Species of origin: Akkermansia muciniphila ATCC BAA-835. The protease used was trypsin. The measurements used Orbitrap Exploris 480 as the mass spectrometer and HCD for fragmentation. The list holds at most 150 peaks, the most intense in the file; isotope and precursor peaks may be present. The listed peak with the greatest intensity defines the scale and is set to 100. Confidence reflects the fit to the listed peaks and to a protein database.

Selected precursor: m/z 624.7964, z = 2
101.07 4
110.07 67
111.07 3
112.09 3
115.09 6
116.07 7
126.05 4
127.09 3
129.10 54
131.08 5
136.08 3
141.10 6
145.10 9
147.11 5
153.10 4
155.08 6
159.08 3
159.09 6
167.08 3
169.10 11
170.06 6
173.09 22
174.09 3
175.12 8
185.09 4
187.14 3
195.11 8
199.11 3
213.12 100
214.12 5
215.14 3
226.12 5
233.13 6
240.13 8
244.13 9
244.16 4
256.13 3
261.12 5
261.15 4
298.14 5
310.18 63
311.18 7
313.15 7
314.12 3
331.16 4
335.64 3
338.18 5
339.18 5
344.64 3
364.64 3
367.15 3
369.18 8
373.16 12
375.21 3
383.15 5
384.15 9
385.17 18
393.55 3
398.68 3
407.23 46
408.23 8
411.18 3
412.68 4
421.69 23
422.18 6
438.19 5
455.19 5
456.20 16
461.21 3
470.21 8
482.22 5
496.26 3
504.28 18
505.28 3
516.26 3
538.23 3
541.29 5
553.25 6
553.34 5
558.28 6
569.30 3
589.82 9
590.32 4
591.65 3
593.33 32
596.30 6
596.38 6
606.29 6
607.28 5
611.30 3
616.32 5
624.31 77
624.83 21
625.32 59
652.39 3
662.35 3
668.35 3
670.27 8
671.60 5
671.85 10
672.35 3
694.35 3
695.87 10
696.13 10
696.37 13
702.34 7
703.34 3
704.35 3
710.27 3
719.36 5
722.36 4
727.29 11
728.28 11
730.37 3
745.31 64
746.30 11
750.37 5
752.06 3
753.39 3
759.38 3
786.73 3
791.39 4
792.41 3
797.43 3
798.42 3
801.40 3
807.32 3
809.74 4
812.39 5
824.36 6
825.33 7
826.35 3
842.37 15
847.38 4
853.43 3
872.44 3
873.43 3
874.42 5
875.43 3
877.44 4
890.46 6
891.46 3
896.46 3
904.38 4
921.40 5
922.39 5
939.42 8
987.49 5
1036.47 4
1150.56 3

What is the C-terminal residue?
Residue: proline (P).

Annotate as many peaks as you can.
116.07 y1, 213.12 y2, 310.18 y3, 407.23 y4, 504.28 y5, 173.09 b2, 244.13 b3, 331.16 b4, 745.31 b9, 842.37 b10, 939.42 b11, 1036.47 b12, 195.11 y2-H2O, 155.08 b2-H2O, 226.12 b3-H2O, 313.15 b4-H2O, 670.27 b8-H2O, 728.28 b9-NH3, 824.36 b10-H2O, 921.40 b11-H2O, 922.39 b11-NH3, 145.10 a2, 131.08 AS-CO internal, 159.08 AS internal, 384.15 NDGP internal, 174.09 b2 13C, 214.12 y2 13C, 311.18 y3 13C, 408.23 y4 13C, 505.28 y5 13C

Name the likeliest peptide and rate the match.
TAASAGNDGPPPPP - 99%

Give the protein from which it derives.
Efflux transporter, RND family, MFP subunit (Amuc_0102, B2ULQ3), residues 452 to 465.

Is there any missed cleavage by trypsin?
Zero.

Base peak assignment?
The signal at m/z 213.12 is annotated y2: the last 2 residues (PP), charge 1+.